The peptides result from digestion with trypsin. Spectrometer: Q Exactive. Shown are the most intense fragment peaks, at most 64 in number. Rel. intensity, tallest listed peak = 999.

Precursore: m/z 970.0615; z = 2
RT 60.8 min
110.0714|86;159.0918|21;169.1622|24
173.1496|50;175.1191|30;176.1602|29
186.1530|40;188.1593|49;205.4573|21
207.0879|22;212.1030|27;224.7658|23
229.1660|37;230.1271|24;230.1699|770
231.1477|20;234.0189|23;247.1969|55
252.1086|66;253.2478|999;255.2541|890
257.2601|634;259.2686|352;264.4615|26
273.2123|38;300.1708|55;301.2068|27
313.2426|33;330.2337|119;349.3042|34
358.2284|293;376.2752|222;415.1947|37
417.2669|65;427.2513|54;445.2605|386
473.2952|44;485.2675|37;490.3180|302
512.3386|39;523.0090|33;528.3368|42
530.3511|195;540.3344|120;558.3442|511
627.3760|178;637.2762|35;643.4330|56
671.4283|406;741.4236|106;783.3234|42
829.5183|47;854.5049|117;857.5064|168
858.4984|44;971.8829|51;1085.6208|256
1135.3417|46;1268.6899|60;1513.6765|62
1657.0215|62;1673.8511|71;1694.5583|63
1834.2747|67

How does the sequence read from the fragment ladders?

For precursor m/z 970.0615 and charge 2+: neutral mass 1938.108 Da.

y ladder as read from the C-terminus, with water plus a proton (19.018) as the base:
y1 376.2752: +357.2574 = K(+229.16)
y2 490.3180: +114.0428 = N
y3 627.3760: +137.0580 = H
y4 741.4236: +114.0476 = N
y5 854.5049: +113.0813 = L/I
y ion 1268.6899: +414.1850 = a stretch that the mass alone does not identify
The whole peptide (MH+) lies 670.43 above the last y ion, matching a stretch that the mass alone does not identify

b series, N-terminal end first, starting from the mass of a proton (1.007):
b1 358.2284: +357.2211 = Q with the terminal +229.16
b2 445.2605: +87.0321 = S
b3 558.3442: +113.0837 = L/I
b4 671.4283: +113.0841 = L/I
b5 857.5064: +186.0781 = W
b7 1085.6208: +228.1144 = maybe D + L/I, or E + V; order not shown

What the steps support is [TMT6plex]-QSLLW[228.1144]LNHNK[TMT6plex]; they leave the rest open. L stands for leucine or isoleucine, which have the same mass.

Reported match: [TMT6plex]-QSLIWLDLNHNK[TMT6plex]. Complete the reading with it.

228.1144 Da is LD, whose residues add up to 228.111.
Peptide mass: 1938.109 Da (calculated).

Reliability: 0.99
Peak annotations: 376.28 y1, 490.32 y2, 627.38 y3, 741.42 y4, 854.50 y5, 485.27 y6²⁺, 1268.69 y8, 358.23 b1, 445.26 b2, 558.34 b3, 671.43 b4, 857.51 b5, 1085.62 b7, 473.30 y2-NH3, 427.25 b2-H2O, 540.33 b3-H2O, 330.23 a1, 417.27 a2, 530.35 a3, 643.43 a4, 252.11 internal NH, 300.17 internal IW, 415.19 internal WLD, 110.07 imm(H), 159.09 imm(W), 230.17 whole tag